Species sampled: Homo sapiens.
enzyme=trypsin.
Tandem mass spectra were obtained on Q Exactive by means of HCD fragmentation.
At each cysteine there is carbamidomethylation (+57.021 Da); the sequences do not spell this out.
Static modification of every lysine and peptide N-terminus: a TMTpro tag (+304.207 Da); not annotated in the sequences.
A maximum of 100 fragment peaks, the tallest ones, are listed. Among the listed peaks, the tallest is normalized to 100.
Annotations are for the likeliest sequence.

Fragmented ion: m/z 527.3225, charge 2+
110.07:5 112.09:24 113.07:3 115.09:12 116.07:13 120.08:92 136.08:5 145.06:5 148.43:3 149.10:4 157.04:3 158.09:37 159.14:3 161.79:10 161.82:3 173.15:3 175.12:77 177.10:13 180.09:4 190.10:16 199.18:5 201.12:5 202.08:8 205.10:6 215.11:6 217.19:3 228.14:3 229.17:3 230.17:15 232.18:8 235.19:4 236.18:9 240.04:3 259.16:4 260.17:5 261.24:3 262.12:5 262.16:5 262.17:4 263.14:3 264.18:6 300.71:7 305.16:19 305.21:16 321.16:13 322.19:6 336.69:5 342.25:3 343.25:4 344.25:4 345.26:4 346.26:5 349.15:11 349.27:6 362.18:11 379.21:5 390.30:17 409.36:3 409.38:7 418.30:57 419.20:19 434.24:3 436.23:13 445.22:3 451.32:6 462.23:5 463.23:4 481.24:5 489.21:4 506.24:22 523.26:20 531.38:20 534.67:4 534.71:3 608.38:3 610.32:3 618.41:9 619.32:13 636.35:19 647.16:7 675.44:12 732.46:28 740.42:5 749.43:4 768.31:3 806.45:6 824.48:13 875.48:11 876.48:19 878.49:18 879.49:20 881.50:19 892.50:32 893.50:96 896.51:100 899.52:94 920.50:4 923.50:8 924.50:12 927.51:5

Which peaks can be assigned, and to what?
120.08: imm F
175.12: y1
418.30: b1
158.09: y1-NH3
732.46: b5
112.09: imm R-NH3
506.24: y5-NH3
523.26: y5
531.38: b2
636.35: y6
419.20: y4-NH3
305.16: y2-NH3
390.30: a1
305.21: tag ion
436.23: y4
619.32: y6-NH3
675.44: b4
349.15: internal-SGGF
362.18: y3-NH3
618.41: b3
202.08: internal-SGG
322.19: y2
262.12: internal-GGF
379.21: y3

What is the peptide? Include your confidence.
LISGGFR (confident)

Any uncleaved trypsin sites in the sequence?
No missed cleavages.

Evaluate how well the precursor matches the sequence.
theoretical_mz=527.3224; error=+0.1 ppm.

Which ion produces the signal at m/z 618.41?
m/z 618.41 is labelled b3, which refers to the first 3 residues (LIS), charge 1+.